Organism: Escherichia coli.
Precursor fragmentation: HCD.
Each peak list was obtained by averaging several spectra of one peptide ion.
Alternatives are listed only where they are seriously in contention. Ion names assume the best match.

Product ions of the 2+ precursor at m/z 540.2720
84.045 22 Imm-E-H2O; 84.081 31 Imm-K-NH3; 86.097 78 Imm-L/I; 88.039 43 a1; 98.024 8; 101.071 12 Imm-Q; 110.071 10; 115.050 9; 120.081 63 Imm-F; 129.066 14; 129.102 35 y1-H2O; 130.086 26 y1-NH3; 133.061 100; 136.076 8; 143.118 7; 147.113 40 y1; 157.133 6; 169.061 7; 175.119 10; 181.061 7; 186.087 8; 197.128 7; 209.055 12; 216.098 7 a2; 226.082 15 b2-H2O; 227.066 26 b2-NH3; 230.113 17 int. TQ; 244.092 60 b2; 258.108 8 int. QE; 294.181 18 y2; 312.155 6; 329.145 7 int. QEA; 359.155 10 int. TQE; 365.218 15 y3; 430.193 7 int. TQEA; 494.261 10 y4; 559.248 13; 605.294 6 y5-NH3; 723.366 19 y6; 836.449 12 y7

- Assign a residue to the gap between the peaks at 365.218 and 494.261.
  Difference 129.043, in line with glutamate (E) (residue mass 129.043).

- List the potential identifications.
  DQLTQEAFK
Match confidence: confident, 99%
Other contenders: none

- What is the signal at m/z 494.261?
  The m/z 494.261 peak is y4, meaning the last 4 residues (EAFK), charge 1+.

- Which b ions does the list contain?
  b2.

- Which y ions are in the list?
  y1, y2, y3, y4, y6 and y7.